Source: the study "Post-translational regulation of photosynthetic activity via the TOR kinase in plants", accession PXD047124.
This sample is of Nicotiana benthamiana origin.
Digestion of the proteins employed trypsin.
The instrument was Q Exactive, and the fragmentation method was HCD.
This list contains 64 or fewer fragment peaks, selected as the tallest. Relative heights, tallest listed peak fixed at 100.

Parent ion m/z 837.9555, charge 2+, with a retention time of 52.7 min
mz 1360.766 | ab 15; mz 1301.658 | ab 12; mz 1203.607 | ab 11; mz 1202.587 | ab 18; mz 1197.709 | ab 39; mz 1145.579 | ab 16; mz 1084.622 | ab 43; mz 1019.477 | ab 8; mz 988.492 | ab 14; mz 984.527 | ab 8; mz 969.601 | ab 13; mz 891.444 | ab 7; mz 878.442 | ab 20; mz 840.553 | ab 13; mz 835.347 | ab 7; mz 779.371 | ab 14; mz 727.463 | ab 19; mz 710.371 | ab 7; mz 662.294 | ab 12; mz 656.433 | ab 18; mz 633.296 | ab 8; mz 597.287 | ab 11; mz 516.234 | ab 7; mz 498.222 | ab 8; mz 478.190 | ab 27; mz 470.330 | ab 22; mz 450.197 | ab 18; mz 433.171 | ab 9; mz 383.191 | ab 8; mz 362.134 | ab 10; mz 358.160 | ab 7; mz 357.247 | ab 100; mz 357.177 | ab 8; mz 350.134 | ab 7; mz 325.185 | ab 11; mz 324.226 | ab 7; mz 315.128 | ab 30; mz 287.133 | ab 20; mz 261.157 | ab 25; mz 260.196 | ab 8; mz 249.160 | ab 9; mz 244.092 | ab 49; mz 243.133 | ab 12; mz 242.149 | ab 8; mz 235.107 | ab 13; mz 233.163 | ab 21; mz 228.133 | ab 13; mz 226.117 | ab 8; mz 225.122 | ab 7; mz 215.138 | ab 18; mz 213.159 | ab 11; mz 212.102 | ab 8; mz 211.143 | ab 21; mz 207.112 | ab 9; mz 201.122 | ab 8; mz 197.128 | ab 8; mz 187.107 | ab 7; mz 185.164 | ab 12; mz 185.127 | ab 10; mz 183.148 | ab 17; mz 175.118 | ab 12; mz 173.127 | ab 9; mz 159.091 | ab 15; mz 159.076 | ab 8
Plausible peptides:
1) GADAYIDELASVIPIK (good, 90%)
PTMs: none
Elemental formula: C76H123N17O25
Calculated mass: 1673.8876 Da
Intensity explained: 63%
Bond coverage: 11 of 15
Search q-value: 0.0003
Neutral mass: 1673.896 Da
Ion assignments:
  159.076 int. AS
  183.148 int. IP-CO
  185.127 int. LA
  185.164 int. VI-CO
  187.107 int. SV
  207.112 int. AY-CO
  211.143 int. IP
  213.159 int. VI
  215.138 int. EL-CO
  225.122 int. EL-H2O
  235.107 int. AY
  243.133 int. EL
  244.092 b3
  260.196 y2
  287.133 a4
  315.128 b4
  324.226 int. IPI
  350.134 int. DAY
  357.247 y3
  358.160 int. IDE
  450.197 a5
  470.330 y4
  478.190 b5
  656.433 y6
  727.463 y7
  835.347 b8
  840.553 y8
  969.601 y9
  1019.477 b10
  1084.622 y10
  1197.709 y11
  1360.766 y12